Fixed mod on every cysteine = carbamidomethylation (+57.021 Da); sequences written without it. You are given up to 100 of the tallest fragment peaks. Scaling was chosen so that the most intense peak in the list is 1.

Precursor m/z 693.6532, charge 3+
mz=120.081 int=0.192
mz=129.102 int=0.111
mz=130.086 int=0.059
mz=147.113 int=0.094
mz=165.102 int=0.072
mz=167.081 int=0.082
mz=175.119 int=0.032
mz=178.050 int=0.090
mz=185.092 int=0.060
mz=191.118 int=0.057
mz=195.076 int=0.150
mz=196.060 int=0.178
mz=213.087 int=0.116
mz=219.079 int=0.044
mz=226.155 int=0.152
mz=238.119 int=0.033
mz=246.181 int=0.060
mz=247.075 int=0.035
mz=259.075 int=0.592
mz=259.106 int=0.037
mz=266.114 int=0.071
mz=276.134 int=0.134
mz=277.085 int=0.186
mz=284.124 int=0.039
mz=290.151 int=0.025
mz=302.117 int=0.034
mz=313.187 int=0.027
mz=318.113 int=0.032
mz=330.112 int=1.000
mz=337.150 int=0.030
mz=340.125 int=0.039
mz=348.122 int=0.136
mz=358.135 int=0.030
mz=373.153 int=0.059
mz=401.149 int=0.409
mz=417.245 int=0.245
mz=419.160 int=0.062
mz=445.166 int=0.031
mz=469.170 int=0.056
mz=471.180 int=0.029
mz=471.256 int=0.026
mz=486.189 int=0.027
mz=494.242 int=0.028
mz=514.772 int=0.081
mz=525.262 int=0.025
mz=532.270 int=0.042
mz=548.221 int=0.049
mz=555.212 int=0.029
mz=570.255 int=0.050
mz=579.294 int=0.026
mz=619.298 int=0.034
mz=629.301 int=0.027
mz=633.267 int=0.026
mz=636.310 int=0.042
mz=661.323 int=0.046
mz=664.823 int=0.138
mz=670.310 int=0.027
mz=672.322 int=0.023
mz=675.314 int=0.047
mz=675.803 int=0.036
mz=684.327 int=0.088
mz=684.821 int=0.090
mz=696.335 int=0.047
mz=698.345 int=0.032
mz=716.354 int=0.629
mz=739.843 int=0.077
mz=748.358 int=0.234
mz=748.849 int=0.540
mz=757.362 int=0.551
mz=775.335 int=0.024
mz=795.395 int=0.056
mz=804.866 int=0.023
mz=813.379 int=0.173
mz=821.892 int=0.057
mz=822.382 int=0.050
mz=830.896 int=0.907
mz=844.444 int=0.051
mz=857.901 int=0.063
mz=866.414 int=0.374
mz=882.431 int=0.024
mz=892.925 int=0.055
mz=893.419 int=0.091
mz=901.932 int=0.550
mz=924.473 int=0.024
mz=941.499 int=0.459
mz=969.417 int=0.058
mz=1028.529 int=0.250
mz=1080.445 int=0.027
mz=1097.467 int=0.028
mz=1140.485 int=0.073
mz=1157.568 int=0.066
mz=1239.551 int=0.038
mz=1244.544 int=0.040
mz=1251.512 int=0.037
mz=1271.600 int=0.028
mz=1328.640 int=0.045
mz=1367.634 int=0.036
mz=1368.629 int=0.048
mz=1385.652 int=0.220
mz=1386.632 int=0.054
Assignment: EM[+15.9949]AAFQGGNESPKPSDGNVK (prob. 99%)
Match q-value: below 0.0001 | Neutral mass: 2077.938 Da
Fragment assignments: 147.113 -> y1, 246.181 -> y2, 417.245 -> y4, 532.270 -> y5, 619.298 -> y6, 716.354 -> y7, 844.444 -> y8, 941.499 -> y9, 471.256 -> y9²⁺, 1028.529 -> y10, 514.772 -> y10²⁺, 1157.568 -> y11, 579.294 -> y11²⁺, 1271.600 -> y12, 636.310 -> y12²⁺, 1328.640 -> y13, 664.823 -> y13²⁺, 1385.652 -> y14, 757.362 -> y15²⁺, 830.896 -> y16²⁺, 866.414 -> y17²⁺, 901.932 -> y18²⁺, 277.085 -> b2, 348.122 -> b3, 419.160 -> b4, 129.102 -> y1-H2O, 130.086 -> y1-NH3, 698.345 -> y7-H2O, 924.473 -> y9-NH3, 1367.634 -> y14-H2O, 1368.629 -> y14-NH3, 684.327 -> y14-H2O²⁺, 684.821 -> y14-NH3²⁺, 748.358 -> y15-H2O²⁺, 748.849 -> y15-NH3²⁺, 821.892 -> y16-H2O²⁺, 822.382 -> y16-NH3²⁺, 857.901 -> y17-NH3²⁺, 892.925 -> y18-H2O²⁺, 893.419 -> y18-NH3²⁺, 213.087 -> b2-CH4SO, 259.075 -> b2-H2O, 284.124 -> b3-CH4SO, 330.112 -> b3-H2O, 401.149 -> b4-H2O, 548.221 -> b5-H2O, 672.322 -> precursor-CH4SO³⁺, 167.081 -> int. SP-H2O, 185.092 -> int. SP, 219.079 -> int. M[+15.9949]A, 226.155 -> int. PK, 276.134 -> int. FQ, 290.151 -> int. AAF, 313.187 -> int. SPK, 358.135 -> int. GGNE, 471.180 -> int. PSDGN, 525.262 -> int. PKPSD, 120.081 -> immonium F

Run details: Species: Lathyrus oleraceus. Sample conditions: material: chloroplast membrane fraction; extract: sucrose gradient membrane fraction, in-gel tryptic digest. The peptides result from digestion with trypsin. Source instrument: Orbitrap Eclipse.